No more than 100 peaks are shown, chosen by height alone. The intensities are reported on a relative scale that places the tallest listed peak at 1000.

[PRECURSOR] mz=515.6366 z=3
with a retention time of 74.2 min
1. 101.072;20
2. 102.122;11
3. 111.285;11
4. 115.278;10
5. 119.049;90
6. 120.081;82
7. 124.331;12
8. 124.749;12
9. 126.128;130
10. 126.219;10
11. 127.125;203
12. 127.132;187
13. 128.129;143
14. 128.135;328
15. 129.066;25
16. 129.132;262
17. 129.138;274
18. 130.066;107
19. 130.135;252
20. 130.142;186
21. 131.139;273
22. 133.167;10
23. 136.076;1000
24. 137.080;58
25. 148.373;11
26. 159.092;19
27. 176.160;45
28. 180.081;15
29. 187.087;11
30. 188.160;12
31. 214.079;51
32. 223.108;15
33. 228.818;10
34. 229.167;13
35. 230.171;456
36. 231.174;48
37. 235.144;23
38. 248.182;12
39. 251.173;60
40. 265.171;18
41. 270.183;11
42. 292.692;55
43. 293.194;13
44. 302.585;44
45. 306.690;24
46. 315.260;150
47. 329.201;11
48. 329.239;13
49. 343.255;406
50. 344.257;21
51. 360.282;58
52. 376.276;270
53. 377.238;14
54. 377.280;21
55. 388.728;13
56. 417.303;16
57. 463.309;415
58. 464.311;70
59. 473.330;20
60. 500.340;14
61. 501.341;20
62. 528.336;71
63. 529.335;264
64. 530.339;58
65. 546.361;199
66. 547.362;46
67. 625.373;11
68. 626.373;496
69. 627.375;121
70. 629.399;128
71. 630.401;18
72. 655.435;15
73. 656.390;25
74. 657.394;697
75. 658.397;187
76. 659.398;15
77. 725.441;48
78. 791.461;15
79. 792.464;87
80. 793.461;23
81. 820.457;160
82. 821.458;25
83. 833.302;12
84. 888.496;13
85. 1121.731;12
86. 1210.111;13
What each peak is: {"376.276": "y(1)", "463.309": "y(2)", "626.373": "y(3)", "725.441": "y(4)", "888.496": "y(5)", "343.255": "b(1)", "529.335": "b(2)", "657.394": "b(3)", "820.457": "b(4)", "315.260": "a(1)", "501.341": "a(2)", "629.399": "a(3)", "792.464": "a(4)", "101.072": "immonium Q", "136.076": "immonium Y", "159.092": "immonium W", "230.171": "whole tag", "126.128": "reporter", "127.125": "reporter", "127.132": "reporter", "128.129": "reporter", "128.135": "reporter", "129.132": "reporter", "129.138": "reporter", "130.135": "reporter", "130.142": "reporter", "131.139": "reporter", "137.080": "immonium Y iso1", "231.174": "whole tag iso1", "344.257": "b(1) iso1", "377.280": "y(1) iso1", "464.311": "y(2) iso1", "530.339": "b(2) iso1", "627.375": "y(3) iso1", "630.401": "a(3) iso1", "658.397": "b(3) iso1", "659.398": "b(3) iso2", "793.461": "a(4) iso1", "821.458": "b(4) iso1"}
Ranking:
- [TMT6plex]-IWQYVYSK[TMT6plex] | near certain
Mods: a TMT 6/10/11-plex tag on the N-terminus and a TMT 6/10/11-plex tag on K8
Formula: C70[13C]8H115N13[15N]2O17
Theoretical neutral mass: 1543.8804 Da
Bond coverage: 7 of 7
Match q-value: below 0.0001
Neutral mass: 1543.888 Da

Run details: The specimen is from Mus musculus. Recorded for this sample: material: skeletal muscle. The sample was digested using trypsin. For these measurements the instrument was Q Exactive HF.